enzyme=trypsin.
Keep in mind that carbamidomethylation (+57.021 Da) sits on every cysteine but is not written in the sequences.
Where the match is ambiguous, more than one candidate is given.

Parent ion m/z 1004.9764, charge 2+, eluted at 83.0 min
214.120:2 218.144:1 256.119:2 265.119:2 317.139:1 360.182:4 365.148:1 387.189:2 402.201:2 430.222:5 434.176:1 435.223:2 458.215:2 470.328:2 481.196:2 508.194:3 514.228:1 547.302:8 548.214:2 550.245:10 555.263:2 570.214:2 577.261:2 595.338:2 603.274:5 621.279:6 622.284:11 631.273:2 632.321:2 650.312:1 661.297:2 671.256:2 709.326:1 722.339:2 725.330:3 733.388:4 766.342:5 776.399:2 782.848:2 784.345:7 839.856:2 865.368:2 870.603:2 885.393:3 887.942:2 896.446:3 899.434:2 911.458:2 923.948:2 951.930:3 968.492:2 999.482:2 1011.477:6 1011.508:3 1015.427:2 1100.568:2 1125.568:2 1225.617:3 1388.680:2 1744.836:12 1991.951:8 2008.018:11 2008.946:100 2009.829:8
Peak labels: 547.302 [y(5)], 733.388 [y(6)], 896.446 [y(7)], 1011.477 [y(8)], 1225.617 [y(10)], 1388.680 [y(11)], 1744.836 [y(15)], 265.119 [b(2)], 435.223 [b(4)], 550.245 [b(5)], 621.279 [b(6)], 784.345 [b(7)], 885.393 [b(8)], 603.274 [b(6)-H2O], 766.342 [b(7)-H2O], 2008.946 [p], 387.189 [internal TLGD]
Putative peptide: YTLGDAYTLDYWTDLAK (confidence 99%)
Modifications: none; Chemical formula: C94H133N19O30; Precursor error: -4.1 ppm; Share of listed intensity explained: 59%; Observed mass: 2007.938 Da; Specificity: one end was not made by the enzyme